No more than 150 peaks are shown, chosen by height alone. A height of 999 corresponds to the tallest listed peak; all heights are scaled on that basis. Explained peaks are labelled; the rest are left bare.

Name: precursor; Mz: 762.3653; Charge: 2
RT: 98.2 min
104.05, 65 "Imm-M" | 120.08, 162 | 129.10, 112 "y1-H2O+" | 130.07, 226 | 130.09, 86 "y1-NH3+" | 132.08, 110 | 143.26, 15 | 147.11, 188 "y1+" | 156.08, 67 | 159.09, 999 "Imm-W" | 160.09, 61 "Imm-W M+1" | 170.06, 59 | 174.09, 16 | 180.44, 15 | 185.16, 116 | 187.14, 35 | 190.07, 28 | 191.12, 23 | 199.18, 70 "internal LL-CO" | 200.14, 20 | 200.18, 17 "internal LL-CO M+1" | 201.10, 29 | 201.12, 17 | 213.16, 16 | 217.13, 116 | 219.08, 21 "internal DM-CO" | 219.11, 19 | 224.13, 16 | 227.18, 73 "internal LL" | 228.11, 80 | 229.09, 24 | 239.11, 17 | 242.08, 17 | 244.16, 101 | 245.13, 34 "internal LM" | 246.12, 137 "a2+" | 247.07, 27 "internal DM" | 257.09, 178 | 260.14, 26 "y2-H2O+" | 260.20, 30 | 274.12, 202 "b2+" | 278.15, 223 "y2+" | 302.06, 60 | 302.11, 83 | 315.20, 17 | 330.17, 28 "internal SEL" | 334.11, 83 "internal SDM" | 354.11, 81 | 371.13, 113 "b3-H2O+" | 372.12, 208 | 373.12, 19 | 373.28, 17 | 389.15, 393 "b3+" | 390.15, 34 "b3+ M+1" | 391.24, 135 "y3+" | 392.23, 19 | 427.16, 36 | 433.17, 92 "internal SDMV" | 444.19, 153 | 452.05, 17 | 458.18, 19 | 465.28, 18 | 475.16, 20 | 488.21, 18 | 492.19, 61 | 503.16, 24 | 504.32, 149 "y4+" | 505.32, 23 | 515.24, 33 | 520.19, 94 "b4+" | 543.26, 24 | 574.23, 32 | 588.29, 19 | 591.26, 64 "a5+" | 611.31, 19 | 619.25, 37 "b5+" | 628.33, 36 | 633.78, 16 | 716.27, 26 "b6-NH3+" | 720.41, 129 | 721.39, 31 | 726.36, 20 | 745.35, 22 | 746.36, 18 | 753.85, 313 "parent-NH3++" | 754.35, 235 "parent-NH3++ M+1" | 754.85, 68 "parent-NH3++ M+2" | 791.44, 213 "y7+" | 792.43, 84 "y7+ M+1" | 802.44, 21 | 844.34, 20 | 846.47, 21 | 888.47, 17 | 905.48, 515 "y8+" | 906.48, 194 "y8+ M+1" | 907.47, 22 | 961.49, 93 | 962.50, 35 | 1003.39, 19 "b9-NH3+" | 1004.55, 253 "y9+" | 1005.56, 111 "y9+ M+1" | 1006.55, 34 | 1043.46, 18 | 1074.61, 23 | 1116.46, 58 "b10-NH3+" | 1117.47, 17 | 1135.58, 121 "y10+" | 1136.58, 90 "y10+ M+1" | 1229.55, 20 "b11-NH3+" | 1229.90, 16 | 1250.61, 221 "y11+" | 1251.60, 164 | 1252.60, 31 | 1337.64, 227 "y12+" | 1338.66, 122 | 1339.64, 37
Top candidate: WSDMVNASELLMK [almost certain, 99%]
Chemical formula: C66H106N16O21S2
Monoisotopic mass: 1522.7160 Da
Error: +0.0 ppm
Protein match: Peptide ABC transporter substrate-binding protein (BSQ49_11180, A0A3S6QWT5)
Neutral mass: 1522.716 Da

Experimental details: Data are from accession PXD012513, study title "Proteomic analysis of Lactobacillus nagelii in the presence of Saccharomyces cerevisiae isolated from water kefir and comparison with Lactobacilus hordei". Sample details: organism: Liquorilactobacillus hordei; strain: TMW 1.1822; material: whole culture cells; treatment: none (single culture); time: 10 hour; medium: water kefir medium. The peptides result from digestion with trypsin. The fragmentation method was HCD, and the measurements were made on Q Exactive HF.